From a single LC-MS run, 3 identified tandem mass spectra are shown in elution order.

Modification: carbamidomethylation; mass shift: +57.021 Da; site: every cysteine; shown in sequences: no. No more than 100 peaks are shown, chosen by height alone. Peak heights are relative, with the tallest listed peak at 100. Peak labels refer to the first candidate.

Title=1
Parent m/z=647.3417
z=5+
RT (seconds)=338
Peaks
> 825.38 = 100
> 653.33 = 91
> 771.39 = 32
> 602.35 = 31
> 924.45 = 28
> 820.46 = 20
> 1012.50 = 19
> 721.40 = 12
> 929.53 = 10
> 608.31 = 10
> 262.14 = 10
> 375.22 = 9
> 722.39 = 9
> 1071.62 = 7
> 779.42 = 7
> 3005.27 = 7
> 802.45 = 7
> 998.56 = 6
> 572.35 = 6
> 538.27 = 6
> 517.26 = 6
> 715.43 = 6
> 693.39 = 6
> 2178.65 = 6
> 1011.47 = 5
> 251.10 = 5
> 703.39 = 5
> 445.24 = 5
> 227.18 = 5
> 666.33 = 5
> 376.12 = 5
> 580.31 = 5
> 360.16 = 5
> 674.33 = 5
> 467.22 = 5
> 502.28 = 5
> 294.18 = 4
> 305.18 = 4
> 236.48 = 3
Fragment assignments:
  227.18 b2
  262.14 y2
  375.22 y3
  445.24 b4
  580.31 a5
  602.35 y5
  608.31 b5
  703.39 b6-H2O
  715.43 y6
  721.40 b6
  802.45 b7-H2O
  820.46 b7
  998.56 b9-H2O
  1071.62 y10
Top candidate: LLMSYLVVPTTANFNNVM[Oxidation]HGGELLNLLDK
How sure: 0.90
PTMs: oxidation on M18
Share of listed intensity explained: 27%
Backbone bonds with an ion: 10 of 28

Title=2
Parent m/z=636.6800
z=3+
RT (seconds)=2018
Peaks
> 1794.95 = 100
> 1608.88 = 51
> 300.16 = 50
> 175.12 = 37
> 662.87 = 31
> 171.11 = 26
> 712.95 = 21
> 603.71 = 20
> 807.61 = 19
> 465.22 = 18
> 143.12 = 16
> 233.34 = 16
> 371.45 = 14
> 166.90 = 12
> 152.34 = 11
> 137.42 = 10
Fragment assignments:
  143.12 a2
  171.11 b2
  175.12 y1
  300.16 b3
  1608.88 y13
  1794.95 y15
Top candidate: LGEIGDIRDILIYFDR
How sure: 0.90
PTMs: none
Share of listed intensity explained: 62%
Backbone bonds with an ion: 4 of 15

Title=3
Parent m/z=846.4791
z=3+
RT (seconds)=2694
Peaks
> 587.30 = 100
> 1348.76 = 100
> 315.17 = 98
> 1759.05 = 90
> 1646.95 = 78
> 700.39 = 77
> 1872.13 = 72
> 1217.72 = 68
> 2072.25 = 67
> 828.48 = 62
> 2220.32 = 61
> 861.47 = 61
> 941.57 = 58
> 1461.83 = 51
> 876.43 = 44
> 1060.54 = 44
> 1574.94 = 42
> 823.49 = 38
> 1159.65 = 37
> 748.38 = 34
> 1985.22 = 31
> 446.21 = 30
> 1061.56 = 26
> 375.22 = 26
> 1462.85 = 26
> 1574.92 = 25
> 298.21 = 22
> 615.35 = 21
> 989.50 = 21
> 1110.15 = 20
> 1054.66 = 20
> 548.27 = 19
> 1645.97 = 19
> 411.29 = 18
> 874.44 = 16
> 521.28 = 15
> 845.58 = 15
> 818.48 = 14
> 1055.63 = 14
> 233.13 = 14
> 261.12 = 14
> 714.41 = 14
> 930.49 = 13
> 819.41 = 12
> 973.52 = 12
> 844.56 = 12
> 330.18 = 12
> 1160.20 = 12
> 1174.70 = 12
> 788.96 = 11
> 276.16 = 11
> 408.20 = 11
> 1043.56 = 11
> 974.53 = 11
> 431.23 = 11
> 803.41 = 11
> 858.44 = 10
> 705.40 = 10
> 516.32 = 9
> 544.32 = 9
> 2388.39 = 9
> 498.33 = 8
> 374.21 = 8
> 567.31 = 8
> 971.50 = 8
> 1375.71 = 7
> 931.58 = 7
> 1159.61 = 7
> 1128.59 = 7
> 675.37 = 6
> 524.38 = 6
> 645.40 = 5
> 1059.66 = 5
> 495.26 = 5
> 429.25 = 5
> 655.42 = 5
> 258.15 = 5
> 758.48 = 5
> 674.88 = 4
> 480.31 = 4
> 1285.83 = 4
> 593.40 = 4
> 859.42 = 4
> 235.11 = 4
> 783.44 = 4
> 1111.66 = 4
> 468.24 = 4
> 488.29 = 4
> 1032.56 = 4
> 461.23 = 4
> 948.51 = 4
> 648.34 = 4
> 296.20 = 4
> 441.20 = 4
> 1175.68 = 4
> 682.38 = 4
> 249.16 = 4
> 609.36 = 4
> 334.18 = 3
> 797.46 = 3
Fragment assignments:
  375.22 y3
  797.46 y21³⁺
  819.41 y7
  823.49 y14²⁺
  874.44 b8-H2O
  1043.56 y9-NH3
  1645.97 y14
  1759.05 y15
  1872.13 y16
  2072.25 y18
Top candidate: M[Oxidation]NFGLSLIFLVLILKGVQCEVK
How sure: 0.90
PTMs: oxidation on M1
Share of listed intensity explained: 17%
Backbone bonds with an ion: 7 of 21

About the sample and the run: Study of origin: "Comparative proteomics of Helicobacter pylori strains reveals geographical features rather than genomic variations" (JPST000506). Sample conditions: organism: Helicobacter pylori. Digest: trypsin.